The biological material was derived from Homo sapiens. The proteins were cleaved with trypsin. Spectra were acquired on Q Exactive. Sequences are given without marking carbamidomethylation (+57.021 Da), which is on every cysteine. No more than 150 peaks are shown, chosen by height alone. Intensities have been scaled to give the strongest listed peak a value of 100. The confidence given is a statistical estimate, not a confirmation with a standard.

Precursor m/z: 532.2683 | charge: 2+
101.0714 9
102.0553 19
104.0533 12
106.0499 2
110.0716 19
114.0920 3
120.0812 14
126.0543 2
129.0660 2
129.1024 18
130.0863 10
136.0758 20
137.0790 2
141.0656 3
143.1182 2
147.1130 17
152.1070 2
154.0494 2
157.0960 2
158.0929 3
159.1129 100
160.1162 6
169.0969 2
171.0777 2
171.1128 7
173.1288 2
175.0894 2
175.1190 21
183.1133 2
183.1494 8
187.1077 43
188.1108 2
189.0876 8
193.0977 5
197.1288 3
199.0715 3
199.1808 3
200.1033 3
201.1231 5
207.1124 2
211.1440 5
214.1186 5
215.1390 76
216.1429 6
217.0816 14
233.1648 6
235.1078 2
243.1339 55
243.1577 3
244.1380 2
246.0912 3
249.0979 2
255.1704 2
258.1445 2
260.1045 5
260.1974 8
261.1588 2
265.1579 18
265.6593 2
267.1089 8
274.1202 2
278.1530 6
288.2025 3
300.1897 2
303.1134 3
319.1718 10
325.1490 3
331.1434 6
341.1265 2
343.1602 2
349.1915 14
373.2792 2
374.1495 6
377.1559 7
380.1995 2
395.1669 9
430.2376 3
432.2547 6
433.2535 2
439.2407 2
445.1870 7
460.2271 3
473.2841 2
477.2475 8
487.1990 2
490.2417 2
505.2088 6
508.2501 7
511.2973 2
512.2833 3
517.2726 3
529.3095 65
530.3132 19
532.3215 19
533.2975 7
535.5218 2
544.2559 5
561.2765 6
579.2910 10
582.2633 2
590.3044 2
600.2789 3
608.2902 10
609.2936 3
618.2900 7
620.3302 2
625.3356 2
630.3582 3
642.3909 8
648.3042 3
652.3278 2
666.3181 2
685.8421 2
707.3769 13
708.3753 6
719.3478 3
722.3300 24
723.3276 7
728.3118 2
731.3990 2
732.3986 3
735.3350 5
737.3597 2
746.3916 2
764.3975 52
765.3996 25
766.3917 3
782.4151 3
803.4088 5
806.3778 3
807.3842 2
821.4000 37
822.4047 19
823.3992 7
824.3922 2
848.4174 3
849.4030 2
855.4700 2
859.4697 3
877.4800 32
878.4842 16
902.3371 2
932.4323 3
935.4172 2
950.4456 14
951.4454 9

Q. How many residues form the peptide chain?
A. The peptide is 9 residues long.

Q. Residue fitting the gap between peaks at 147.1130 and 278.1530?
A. The difference is 131.0400, which corresponds to methionine (M), residue mass 131.0405.

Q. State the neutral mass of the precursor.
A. Take the m/z, subtract 1.00728, multiply what remains by 2, and you get 1062.522 Da.

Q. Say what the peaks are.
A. 147.1130 = y_1 +K, 278.1530 = y_2 +M, 349.1915 = y_3 +A, 477.2475 = y_4 +Q, 608.2902 = y_5 +M, 722.3300 = y_6 +N, 821.4000 = y_7 +V, 950.4456 = y_8 +E, 243.1339 = b_2 +LE, 129.1024 = y_1-H2O, 130.0863 = y_1-NH3, 460.2271 = y_4-NH3, 932.4323 = y_8-H2O, 215.1390 = a_2, 325.1490 = EVN-H2O internal, 331.1434 = MQA internal, 343.1602 = EVN internal, 374.1495 = NMQ internal, 445.1870 = NMQA internal, 101.0714 = immonium Q, 102.0553 = immonium E, 104.0533 = immonium M, 216.1429 = a_2 13C, 244.1380 = b_2 13C, 609.2936 = y_5 13C, 723.3276 = y_6 13C, 822.4047 = y_7 13C, 951.4454 = y_8 13C

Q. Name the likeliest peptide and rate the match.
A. LEVNMQAMK
P(correct): 99%

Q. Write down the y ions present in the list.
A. y1, y2, y3, y4, y5, y6, y7 and y8.

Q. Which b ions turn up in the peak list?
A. b2.